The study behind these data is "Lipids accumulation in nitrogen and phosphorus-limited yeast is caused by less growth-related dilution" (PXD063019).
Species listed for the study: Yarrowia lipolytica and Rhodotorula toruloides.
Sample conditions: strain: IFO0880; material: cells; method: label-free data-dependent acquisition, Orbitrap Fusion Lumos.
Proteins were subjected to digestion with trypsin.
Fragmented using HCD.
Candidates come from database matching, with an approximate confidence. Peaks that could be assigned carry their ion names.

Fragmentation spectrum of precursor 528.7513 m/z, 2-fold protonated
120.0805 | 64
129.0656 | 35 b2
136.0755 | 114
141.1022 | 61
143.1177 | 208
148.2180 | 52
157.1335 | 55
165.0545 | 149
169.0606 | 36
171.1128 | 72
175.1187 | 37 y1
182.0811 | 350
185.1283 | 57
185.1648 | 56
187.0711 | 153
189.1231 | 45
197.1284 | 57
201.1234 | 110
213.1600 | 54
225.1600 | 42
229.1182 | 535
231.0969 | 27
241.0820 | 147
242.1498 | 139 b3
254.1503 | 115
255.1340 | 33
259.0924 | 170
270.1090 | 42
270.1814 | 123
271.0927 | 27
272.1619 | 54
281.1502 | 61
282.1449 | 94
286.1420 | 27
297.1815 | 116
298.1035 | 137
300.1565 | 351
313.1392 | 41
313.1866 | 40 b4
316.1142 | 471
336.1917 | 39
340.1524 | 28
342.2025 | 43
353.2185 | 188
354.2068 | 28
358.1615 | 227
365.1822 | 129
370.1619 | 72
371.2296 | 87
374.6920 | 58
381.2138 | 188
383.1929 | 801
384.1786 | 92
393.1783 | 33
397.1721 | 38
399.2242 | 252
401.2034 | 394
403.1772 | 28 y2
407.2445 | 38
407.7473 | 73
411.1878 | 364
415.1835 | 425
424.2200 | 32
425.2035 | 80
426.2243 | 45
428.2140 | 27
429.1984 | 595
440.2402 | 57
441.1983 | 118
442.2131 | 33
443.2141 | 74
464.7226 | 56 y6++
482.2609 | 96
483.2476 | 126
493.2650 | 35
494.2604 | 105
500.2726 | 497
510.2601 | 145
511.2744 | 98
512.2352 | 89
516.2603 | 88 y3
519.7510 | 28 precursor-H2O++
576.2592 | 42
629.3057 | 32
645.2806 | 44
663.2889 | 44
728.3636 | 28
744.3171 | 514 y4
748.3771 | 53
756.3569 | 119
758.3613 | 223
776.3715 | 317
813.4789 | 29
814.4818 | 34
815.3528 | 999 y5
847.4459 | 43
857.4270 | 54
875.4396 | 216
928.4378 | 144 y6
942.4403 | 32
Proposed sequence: GAIAC(+125.05)LC(+125.05)R - 99%
Modifications: N-ethylmaleimide on C5 and N-ethylmaleimide on C7 | Elemental formula: C44H73N13O13S2 | Error: -1.1 ppm | Intensity explained: 16% | Bonds covered: 6 of 7 | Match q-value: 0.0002 | Measured neutral mass: 1055.488 Da | Stretches of unproven order: G1-A2